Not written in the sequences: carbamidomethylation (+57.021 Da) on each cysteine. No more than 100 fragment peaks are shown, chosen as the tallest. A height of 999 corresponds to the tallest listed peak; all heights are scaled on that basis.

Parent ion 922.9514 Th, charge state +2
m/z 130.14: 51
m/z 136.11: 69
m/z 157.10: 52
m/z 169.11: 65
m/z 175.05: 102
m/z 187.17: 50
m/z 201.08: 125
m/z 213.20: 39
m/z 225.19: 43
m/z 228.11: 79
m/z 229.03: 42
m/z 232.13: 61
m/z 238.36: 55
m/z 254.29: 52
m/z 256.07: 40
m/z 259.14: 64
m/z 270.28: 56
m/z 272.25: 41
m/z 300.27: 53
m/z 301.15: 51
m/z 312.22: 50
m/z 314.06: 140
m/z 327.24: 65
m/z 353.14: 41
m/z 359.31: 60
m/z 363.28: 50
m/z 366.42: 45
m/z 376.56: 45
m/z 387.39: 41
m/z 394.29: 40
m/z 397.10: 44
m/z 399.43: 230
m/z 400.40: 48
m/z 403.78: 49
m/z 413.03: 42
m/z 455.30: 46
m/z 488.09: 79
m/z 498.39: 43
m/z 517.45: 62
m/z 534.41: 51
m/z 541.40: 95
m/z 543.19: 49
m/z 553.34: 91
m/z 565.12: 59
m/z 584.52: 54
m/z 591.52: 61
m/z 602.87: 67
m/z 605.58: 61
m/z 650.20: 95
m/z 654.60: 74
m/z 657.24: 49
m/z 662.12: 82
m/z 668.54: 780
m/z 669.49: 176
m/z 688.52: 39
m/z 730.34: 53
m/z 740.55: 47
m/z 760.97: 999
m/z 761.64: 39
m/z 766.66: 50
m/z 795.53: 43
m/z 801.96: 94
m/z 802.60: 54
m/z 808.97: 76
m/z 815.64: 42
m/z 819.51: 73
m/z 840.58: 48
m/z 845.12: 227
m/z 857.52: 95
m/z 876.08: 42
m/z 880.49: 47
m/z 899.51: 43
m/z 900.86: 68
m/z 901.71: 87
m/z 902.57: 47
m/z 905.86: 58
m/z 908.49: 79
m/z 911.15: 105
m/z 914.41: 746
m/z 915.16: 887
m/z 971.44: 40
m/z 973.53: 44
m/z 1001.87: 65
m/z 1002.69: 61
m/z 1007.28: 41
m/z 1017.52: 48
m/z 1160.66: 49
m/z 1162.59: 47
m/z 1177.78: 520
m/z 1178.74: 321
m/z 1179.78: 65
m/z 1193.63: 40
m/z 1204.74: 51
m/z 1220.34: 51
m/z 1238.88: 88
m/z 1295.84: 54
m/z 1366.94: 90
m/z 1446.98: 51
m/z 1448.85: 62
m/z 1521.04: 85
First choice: RLEAMSFGVADYAASTR (0.90)
Chemical formula: C79H125N23O26S | Precursor error: -0.2 ppm | Species: Methylorubrum extorquens | Observed mass: 1843.888 Da | Order not fixed by the main ion series: A4-S6, F7-D11, Y12-A14, S15-T16
Fragment annotation: Imm-Y 136.11, y1+ 175.05, b2+ 270.28, y3+ 363.28, b3+ 399.43, b3+ 13C 400.40, b5-NH3+ 584.52, b12-H2O++ 662.12, y6+ 668.54, y6+ 13C 669.49, b6+ 688.52, y16++ 845.12, parent-H2O++ 914.41, b11-NH3+ 1160.66, b11+ 1177.78, b11+ 13C 1178.74, y14+ 1446.98

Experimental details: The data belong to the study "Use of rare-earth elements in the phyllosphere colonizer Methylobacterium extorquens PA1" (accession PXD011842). organism=Methylorubrum extorquens PA1. The sample: strain: PA1; material: bacterial cells. Proteins were proteolysed with trypsin. Acquisition: HCD on Orbitrap Fusion. Fragment tolerance: 0.5 m/z.